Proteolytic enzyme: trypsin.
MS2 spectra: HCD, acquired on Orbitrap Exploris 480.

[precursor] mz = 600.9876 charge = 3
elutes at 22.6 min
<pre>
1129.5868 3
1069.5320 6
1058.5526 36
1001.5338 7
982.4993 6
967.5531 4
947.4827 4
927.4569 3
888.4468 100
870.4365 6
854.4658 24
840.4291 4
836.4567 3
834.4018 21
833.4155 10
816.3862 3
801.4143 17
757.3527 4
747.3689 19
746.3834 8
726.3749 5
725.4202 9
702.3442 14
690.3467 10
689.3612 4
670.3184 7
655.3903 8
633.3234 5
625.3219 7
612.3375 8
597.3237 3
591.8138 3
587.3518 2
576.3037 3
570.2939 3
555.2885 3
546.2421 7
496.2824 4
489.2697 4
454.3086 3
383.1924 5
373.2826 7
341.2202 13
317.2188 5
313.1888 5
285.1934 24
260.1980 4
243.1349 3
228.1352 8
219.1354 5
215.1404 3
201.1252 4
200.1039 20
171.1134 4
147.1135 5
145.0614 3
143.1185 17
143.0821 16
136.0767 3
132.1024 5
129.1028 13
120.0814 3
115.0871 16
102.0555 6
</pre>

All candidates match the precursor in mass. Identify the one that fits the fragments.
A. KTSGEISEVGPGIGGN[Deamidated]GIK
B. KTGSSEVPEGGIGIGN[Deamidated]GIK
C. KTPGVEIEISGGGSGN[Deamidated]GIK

Chosen: C (KTPGVEIEISGGGSGN[Deamidated]GIK). The b and y ion matches total 4 for A, 4 for B and 14 for C.

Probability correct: 95%
Ions assigned:
* 854.4658 = b8
* 834.4018 = y10
* 747.3689 = y9
* 129.1028 = y1-18
* 690.3467 = y8
* 725.4202 = b7
* 612.3375 = b6
* 625.3219 = int. PGVEIE
* 102.0555 = immonium E
* 633.3234 = y7
* 383.1924 = int. PGVE
* 147.1135 = y1
* 317.2188 = y3
* 496.2824 = int. PGVEI
* 967.5531 = b9
* 260.1980 = y2
* 947.4827 = y11
* 489.2697 = y5
* 836.4567 = b8-18
* 576.3037 = y6
* 816.3862 = y10-18